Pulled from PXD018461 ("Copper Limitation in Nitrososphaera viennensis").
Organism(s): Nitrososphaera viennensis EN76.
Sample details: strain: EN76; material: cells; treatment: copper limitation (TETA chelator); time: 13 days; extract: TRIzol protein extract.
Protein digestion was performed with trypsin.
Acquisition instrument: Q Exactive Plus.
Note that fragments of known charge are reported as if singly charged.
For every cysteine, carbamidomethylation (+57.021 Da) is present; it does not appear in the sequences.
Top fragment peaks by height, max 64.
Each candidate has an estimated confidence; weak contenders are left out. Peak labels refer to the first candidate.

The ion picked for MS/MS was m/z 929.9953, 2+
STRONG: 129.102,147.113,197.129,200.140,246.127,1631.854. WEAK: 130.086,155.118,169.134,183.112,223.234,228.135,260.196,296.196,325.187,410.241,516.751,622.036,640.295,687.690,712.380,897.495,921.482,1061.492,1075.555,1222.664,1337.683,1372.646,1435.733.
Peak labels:
mz,ion
129.102,y1-H2O
130.086,y1-NH3
147.113,y1
169.134,internal PV-CO
197.129,internal PV
200.140,a2
228.135,b2
260.196,y2
296.196,internal PVV
325.187,b3
410.241,internal PVVN
921.482,p-NH3++
1075.555,y8
1435.733,y11
1631.854,y13
Call: NLPVVNFAYRDYFIK - 0.90
Formula: C90H131N21O22
Mass error: -0.9 ppm
Share of listed intensity explained: 76%
Order taken from the database: N1-L2, V5-F7, A8-F13